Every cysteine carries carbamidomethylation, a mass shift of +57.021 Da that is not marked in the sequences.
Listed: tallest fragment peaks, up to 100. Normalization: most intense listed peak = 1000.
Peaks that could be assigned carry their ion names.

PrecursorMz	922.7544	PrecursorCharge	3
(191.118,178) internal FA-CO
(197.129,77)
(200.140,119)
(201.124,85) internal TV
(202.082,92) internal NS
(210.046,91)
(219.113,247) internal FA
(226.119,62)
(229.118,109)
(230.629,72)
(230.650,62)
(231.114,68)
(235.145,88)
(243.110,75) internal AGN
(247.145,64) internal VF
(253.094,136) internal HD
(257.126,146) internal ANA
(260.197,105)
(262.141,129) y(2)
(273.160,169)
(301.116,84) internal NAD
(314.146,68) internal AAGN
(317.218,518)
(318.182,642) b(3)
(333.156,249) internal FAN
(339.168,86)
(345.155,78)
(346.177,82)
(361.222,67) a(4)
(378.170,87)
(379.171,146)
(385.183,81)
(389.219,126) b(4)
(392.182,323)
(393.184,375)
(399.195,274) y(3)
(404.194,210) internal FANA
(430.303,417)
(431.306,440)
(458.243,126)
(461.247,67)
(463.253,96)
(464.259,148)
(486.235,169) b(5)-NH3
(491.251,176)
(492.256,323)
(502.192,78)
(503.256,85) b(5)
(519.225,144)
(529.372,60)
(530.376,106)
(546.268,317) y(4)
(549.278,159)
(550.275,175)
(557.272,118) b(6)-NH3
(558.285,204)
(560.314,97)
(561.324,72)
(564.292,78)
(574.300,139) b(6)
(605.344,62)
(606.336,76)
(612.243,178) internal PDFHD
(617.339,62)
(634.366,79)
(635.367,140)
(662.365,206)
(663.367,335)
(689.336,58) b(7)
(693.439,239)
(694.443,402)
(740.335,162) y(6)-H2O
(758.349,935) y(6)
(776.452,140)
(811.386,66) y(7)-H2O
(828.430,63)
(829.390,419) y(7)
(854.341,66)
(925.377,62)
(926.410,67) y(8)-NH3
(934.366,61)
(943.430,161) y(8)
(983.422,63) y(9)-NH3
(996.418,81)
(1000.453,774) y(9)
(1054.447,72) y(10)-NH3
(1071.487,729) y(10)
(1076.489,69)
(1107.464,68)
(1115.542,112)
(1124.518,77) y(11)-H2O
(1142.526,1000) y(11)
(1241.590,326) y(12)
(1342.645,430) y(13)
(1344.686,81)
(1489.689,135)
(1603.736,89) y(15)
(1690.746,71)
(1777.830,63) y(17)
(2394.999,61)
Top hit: AVFANADGENSSNFTVAAGNAPDFHDK [very high, 98%]
Mods: none
Calculated monoisotopic mass: 2765.2318 Da
Mass error: +3.5 ppm
Share of listed intensity explained: 53%
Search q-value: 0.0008
Organism: Caenorhabditis elegans
Observed mass: 2765.241 Da

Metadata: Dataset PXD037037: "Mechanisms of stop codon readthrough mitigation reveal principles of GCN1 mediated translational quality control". The study's record names Caenorhabditis elegans and Homo sapiens. The digesting enzyme was trypsin. MS2 spectra: HCD, acquired on Q Exactive HF.